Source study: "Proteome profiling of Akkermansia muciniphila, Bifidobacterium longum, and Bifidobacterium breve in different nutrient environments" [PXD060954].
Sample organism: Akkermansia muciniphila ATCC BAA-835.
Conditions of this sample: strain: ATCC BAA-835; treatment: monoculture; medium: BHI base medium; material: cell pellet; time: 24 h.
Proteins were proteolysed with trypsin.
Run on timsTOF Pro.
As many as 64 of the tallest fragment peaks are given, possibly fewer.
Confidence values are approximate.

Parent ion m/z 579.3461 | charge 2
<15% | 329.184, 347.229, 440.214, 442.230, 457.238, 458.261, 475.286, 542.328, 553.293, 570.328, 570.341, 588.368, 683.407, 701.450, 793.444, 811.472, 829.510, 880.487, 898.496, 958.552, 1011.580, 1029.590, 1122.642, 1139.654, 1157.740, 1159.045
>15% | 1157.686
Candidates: {"KAEQLLQSLK": 0.99}
Formula: C51H92N14O16
Mass error: -3.4 ppm
Protein match: DUF4398 domain-containing protein (Amuc_1904, B2UNK2)
Position in protein: 56-65
Protein's organism: Akkermansia muciniphila
Order not fixed by the main ion series: none
Peak annotations: {"329.184": "b(3)", "347.229": "y(3)", "440.214": "b(4)-17", "442.230": "internal-AEQL", "457.238": "b(4)", "458.261": "y(4)-17", "475.286": "y(4)", "542.328": "a(5)", "553.293": "b(5)-17", "570.328": "b(5)", "570.341": "prec-18(2+)", "588.368": "y(5)", "683.407": "b(6)", "701.450": "y(6)", "811.472": "b(7)", "829.510": "y(7)", "880.487": "b(8)-18", "898.496": "b(8)", "958.552": "y(8)", "1011.580": "b(9)", "1029.590": "y(9)", "1157.686": "prec"}